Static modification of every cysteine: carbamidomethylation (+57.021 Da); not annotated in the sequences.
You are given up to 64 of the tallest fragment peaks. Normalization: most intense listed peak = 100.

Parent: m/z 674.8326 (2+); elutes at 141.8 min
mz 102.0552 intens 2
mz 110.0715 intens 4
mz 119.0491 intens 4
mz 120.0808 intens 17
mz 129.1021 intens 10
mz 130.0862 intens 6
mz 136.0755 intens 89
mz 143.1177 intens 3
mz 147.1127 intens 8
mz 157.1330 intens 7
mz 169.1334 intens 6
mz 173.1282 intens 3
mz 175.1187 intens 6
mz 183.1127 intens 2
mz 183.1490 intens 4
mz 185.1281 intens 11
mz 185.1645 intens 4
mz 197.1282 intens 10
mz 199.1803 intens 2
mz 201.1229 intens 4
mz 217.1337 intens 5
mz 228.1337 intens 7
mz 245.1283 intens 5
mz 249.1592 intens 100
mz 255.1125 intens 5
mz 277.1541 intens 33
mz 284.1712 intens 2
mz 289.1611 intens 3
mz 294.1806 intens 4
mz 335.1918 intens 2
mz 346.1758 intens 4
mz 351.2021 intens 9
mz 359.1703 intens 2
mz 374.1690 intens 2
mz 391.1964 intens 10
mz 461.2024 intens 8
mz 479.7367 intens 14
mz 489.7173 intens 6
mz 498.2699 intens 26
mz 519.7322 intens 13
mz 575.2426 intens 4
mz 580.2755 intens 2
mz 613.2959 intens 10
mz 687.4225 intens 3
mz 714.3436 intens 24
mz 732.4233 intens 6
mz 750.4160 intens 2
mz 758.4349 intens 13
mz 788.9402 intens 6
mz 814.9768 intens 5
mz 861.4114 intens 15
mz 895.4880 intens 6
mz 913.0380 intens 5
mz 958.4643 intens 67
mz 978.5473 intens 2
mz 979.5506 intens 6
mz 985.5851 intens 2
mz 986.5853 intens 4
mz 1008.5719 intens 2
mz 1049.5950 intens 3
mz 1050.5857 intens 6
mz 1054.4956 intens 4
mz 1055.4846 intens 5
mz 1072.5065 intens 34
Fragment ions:
* 147.1127 = y1
* 294.1806 = y2
* 351.2021 = y3
* 498.2699 = y4
* 613.2959 = y5
* 714.3436 = y6
* 861.4114 = y7
* 958.4643 = y8
* 479.7367 = y8++
* 1072.5065 = y9
* 277.1541 = b2
* 391.1964 = b3
* 1055.4846 = b9
* 129.1021 = y1-H2O
* 130.0862 = y1-NH3
* 1054.4956 = y9-H2O
* 374.1690 = b3-NH3
* 249.1592 = a2
* 217.1337 = int PF-CO
* 228.1337 = int IN
* 245.1283 = int PF
* 346.1758 = int PFT
* 359.1703 = int NPF
* 461.2024 = int PFTD
* 120.0808 = imm(F)
* 136.0755 = imm(Y)
Assignment: YINPFTDFGFK
Match confidence: very strong, 99%
Next best: n/a
Elemental formula: C67H89N13O17
Theoretical neutral mass: 1347.6499 Da
Mass error: +0.5 ppm
Intensity explained: 74%
Bond coverage: 9 of 10
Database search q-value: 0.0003

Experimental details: Proteins were cut into peptides with trypsin.